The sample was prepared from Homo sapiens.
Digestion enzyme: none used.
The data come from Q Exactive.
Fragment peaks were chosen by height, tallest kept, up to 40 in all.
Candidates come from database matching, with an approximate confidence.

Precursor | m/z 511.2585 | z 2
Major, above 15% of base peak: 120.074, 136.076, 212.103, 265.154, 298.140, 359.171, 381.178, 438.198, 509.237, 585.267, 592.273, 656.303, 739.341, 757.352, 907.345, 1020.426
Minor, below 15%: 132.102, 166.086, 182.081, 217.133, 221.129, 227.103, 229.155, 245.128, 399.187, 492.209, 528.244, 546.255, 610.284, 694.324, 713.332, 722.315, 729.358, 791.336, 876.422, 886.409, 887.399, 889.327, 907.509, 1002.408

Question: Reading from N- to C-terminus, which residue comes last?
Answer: Valine (V).

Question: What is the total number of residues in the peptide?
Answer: It has 9 residues.

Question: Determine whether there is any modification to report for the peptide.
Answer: Nope.

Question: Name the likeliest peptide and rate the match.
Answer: FPNPEATFV (confidence 0.98)

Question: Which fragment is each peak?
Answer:
m/z 217.133: a2+
m/z 245.128: b2+
m/z 265.154: y2+
m/z 298.140: internal PEA
m/z 359.171: b3+
m/z 399.187: internal PEAT
m/z 438.198: internal PNPE
m/z 509.237: internal PNPEA
m/z 546.255: internal PEATF
m/z 585.267: b5+
m/z 610.284: internal PNPEAT
m/z 656.303: b6+
m/z 729.358: a7+
m/z 739.341: b7-H2O+
m/z 757.352: b7+
m/z 886.409: b8-H2O+
m/z 887.399: b8-NH3+

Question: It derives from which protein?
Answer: FACT complex subunit SPT16 (SUPT16H, Q9Y5B9), residues 587 to 595.

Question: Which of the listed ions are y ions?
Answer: y2.

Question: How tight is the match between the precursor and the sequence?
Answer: Expected m/z 511.2531; deviation +10.6 ppm.